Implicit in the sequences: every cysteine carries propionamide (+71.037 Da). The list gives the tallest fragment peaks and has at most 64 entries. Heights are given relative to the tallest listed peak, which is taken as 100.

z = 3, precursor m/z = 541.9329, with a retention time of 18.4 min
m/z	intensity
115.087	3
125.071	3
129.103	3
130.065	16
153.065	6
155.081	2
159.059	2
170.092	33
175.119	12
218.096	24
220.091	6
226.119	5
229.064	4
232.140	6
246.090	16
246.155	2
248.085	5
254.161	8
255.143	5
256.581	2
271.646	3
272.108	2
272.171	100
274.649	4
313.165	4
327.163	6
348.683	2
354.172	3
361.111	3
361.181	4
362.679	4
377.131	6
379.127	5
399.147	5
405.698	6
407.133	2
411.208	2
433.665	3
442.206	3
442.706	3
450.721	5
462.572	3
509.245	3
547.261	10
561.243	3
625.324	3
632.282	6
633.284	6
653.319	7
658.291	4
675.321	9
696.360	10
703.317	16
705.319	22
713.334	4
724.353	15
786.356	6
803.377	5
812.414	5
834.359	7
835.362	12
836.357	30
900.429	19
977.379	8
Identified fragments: no ion series assigned
Potential peptides: none found
Precursor neutral mass: 1622.777 Da

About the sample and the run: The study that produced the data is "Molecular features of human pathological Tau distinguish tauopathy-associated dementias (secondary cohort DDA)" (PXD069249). The sample is from Homo sapiens. Sample conditions: material: brain tissue, Brodmann area 39; extract: sarkosyl-insoluble fraction; clinical group: Pick's disease. Proteolysis was carried out with trypsin. How were the spectra acquired? On Q Exactive HF, using HCD.